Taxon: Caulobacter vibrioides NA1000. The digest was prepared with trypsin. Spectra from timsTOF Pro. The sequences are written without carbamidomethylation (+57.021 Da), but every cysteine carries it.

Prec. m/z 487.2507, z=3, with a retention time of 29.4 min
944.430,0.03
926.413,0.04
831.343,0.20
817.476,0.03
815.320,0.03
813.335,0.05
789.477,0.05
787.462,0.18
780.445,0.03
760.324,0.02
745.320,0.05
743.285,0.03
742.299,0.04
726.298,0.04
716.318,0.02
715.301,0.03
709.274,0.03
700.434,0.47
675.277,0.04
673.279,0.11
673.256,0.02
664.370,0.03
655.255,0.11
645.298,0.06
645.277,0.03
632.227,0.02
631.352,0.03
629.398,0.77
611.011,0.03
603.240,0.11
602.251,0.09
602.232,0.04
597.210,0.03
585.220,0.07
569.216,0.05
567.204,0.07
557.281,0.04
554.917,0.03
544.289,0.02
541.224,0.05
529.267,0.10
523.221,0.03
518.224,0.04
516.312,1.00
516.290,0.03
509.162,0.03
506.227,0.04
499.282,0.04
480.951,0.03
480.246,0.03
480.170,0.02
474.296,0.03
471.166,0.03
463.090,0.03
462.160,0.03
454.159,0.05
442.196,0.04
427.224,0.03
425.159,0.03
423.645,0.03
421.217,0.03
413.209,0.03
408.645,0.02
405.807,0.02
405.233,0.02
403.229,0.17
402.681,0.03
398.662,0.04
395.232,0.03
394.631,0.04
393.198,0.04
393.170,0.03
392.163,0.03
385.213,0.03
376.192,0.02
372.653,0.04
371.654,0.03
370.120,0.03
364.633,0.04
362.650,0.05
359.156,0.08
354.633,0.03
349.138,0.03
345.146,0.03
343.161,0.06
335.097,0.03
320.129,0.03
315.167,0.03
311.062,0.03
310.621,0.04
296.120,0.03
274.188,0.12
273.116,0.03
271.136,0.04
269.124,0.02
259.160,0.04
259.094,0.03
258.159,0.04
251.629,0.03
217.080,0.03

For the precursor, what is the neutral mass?
1458.730 Da, found by subtracting 1.00728 from the m/z and multiplying the difference by 3.

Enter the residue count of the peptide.
Peptide length = 13 residues.

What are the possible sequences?
DKDENASAILEVR
Estimated probability: 99%

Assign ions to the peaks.
516.312 is y4, 629.398 is y5, 700.434 is y6, 831.343 is b8, 787.462 is y7, 403.229 is y3, 274.188 is y2, 673.279 is b6, 529.267 is b10(2+), 359.156 is b3, 585.220 is b5-17, 813.335 is b8-18, 926.413 is b9-18, 499.282 is y4-17, 602.232 is b5, 742.299 is b7-18, 371.654 is b7-18(2+), 471.166 is b4-17, 743.285 is b7-17, 944.430 is b9, 385.213 is y3-18